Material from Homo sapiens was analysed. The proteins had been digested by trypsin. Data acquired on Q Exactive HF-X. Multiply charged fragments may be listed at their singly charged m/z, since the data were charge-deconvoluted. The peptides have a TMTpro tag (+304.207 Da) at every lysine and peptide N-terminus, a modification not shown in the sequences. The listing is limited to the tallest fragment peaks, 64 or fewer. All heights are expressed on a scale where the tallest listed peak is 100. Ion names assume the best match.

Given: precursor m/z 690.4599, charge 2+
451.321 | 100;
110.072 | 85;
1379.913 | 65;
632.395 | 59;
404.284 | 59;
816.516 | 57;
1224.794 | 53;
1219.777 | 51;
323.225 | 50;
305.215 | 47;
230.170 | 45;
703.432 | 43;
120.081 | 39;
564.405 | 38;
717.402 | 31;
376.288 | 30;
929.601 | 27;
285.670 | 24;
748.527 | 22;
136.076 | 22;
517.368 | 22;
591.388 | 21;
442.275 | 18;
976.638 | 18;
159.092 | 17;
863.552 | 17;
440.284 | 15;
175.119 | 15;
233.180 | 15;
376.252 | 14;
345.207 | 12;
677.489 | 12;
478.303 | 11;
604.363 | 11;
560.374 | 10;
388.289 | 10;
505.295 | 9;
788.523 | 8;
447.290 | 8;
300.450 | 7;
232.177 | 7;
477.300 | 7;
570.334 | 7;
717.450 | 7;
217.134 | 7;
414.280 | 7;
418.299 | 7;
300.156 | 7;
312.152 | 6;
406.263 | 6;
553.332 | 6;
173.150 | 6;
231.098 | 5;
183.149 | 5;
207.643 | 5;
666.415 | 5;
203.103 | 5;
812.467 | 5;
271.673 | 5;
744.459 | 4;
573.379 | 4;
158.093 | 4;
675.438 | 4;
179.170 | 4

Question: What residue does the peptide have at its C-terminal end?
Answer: K, that is, lysine.

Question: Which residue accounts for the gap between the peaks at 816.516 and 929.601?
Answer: The spacing comes out at 113.085. That corresponds to leucine or isoleucine (L/I), residue mass 113.084.

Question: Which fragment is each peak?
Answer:
y1: 451.32
p: 1379.91
b3: 632.40
b1: 404.28
b5: 816.52
cleaved tag: 305.22
b4: 703.43
y2: 564.41
a1: 376.29
b6: 929.60
y4: 748.53
b2: 517.37
y6: 976.64
y5: 863.55
y3: 677.49
a5: 788.52
int LDA: 300.16
a4: 675.44

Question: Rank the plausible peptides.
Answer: VLDALIK
Confidence: very high
Other possibilities: none found